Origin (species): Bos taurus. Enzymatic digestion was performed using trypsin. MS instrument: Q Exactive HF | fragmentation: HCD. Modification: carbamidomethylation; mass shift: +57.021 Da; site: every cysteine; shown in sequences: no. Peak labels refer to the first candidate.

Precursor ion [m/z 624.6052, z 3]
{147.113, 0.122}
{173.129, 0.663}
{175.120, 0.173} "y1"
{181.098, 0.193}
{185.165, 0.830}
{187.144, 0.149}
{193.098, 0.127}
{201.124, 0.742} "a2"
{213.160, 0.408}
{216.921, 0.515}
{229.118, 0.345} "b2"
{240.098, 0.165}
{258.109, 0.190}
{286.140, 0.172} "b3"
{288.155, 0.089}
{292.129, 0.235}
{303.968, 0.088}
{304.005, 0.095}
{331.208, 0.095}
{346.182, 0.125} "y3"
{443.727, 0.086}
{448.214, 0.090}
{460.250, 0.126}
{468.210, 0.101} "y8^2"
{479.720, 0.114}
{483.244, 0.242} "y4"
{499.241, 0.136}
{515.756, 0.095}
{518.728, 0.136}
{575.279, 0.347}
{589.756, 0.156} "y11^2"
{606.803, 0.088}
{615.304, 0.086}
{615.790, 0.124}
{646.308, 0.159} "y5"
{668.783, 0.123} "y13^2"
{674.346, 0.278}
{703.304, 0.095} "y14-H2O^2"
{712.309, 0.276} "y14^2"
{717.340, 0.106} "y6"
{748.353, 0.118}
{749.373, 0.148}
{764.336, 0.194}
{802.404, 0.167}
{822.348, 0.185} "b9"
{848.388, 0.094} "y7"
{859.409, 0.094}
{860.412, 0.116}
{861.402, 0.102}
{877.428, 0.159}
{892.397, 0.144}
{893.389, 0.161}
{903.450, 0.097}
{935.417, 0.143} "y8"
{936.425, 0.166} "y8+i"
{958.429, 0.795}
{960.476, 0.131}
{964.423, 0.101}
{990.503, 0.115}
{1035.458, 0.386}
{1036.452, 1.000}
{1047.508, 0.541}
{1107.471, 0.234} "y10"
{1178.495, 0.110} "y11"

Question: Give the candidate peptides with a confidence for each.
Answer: VEGYSGTAGDSMAYHNGR [99%]

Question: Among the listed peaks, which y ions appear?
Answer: y1, y3, y4, y5, y6, y7, y8, y10, y11, y13 and y14.